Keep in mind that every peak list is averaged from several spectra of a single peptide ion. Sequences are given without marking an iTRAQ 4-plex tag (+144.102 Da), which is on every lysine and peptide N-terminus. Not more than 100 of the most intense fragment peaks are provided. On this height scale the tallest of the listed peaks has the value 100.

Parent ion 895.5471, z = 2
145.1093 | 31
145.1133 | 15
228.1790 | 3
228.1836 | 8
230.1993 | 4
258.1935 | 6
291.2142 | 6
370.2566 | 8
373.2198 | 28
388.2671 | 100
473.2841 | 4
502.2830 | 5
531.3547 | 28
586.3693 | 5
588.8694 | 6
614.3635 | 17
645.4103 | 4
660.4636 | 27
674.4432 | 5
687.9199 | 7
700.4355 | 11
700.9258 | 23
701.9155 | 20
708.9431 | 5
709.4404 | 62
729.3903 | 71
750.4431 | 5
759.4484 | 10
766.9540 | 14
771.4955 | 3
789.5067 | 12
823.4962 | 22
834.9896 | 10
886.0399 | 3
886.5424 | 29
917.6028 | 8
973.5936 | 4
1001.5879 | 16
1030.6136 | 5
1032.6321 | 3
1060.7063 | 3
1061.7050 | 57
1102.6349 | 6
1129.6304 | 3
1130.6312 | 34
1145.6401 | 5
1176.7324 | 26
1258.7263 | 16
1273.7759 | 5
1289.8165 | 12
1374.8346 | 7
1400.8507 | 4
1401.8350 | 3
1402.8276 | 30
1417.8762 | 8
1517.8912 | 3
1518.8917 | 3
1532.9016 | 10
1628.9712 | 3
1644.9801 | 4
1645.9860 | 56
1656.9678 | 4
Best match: LDQLDKEKPK (firm, 99%)
Modified residues: only the fixed ones; Molecular formula: C69[13C]12H140N18[15N]4O22; Monoisotopic mass: 1789.0797 Da; Share of listed intensity explained: 78%; From protein: High molecular weight rhoptry protein 3 (RhopH3, Q8I395); Position in protein: 857-866; Taxon: Plasmodium falciparum; Stretches of unproven order: none
Explained peaks: 145.11 tag ion; 230.20 a(1); 258.19 b(1); 291.21 y(1); 370.26 y(2)-H2O; 373.22 b(2); 388.27 y(2); 473.28 a(3); 531.35 y(5) 2+; 586.37 a(4); 588.87 y(6) 2+; 614.36 b(4); 645.41 y(7) 2+; 660.46 y(3); 674.44 int KEK; 700.44 y(8)-H2O 2+; 700.93 y(8)-NH3 2+; 701.92 b(8) 2+; 709.44 y(8) 2+; 729.39 b(5); 750.44 b(9) 2+; 766.95 y(9) 2+; 771.50 y(4)-H2O; 789.51 y(4); 886.54 p-H2O 2+; 973.59 a(6); 1001.59 b(6); 1061.71 y(5); 1102.63 a(7); 1130.63 b(7); 1176.73 y(6); 1289.82 y(7); 1374.83 a(8); 1400.85 y(8)-NH3; 1401.84 y(8)-NH3 iso1; 1402.83 b(8); 1417.88 y(8); 1532.90 y(9)

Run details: The sample comes from Plasmodium falciparum. Fragmented by HCD.